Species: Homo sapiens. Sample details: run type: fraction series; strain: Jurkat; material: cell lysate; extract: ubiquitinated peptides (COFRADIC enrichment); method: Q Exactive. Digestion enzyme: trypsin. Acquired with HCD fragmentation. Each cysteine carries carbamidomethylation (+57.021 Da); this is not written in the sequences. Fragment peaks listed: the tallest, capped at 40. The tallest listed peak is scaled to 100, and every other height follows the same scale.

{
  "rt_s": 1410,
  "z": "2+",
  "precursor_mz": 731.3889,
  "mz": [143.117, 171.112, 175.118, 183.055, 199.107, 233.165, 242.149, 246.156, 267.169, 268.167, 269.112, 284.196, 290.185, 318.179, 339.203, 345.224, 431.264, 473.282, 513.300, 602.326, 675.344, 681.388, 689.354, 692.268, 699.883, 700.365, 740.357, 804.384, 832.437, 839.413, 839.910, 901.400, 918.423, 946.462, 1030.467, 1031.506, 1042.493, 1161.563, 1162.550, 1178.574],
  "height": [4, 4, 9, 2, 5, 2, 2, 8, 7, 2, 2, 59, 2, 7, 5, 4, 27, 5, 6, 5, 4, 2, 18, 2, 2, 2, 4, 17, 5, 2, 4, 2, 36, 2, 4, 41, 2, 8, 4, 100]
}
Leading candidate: [+42.0106]-LKFLNDSEQVAR
Estimated probability: 98%
Modified residues: acetylation on the N-terminus
Molecular formula: C64H104N18O21
Error: +0.6 ppm
Share of listed intensity explained: 81%
Bonds covered: 10 of 11
From protein: Transmembrane and ubiquitin-like domain-containing protein 1 (TMUB1, Q9BVT8)
Location: 107-118
Organism: Homo sapiens
Observed mass: 1460.763 Da
Residues whose order the peaks leave open: L1-K2
Fragment ions:
- 143.117: VA-CO internal
- 171.112: VA internal
- 175.118: y1
- 246.156: y2
- 267.169: b2-NH3
- 284.196: b2
- 345.224: y3
- 431.264: b3
- 473.282: y4
- 602.326: y5
- 689.354: y6
- 804.384: y7
- 901.400: y8-NH3
- 918.423: y8
- 1031.506: y9
- 1178.574: y10